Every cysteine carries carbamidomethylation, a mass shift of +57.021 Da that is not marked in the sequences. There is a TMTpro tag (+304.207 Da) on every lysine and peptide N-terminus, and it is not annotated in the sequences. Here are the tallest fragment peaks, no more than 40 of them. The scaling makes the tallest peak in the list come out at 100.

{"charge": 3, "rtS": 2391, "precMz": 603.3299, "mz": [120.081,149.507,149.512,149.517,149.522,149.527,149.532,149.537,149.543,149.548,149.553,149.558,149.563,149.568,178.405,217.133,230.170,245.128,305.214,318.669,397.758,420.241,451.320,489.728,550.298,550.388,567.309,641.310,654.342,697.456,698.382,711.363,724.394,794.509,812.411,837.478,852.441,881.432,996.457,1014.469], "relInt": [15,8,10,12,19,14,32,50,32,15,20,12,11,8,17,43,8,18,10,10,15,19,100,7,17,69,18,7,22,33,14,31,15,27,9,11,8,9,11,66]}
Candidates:
#1 DFSGTSDPFVK, very strong, 99%
Monoisotopic mass: 1806.9649 Da
Mass error: +1.6 ppm
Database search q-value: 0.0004
Peak annotations: 120.081 imm F; 217.133 internal-PF-CO; 245.128 internal-PF; 305.214 cleaved tag; 397.758 y(4)++; 420.241 b(1); 451.320 y(1); 550.388 y(2); 567.309 b(2); 654.342 b(3); 697.456 y(3); 711.363 b(4); 794.509 y(4); 812.411 b(5); 881.432 b(6)-H2O; 996.457 b(7)-H2O; 1014.469 b(7)

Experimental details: The sample material stems from Homo sapiens. The digestion used trypsin. These are HCD spectra acquired on Orbitrap Fusion Lumos.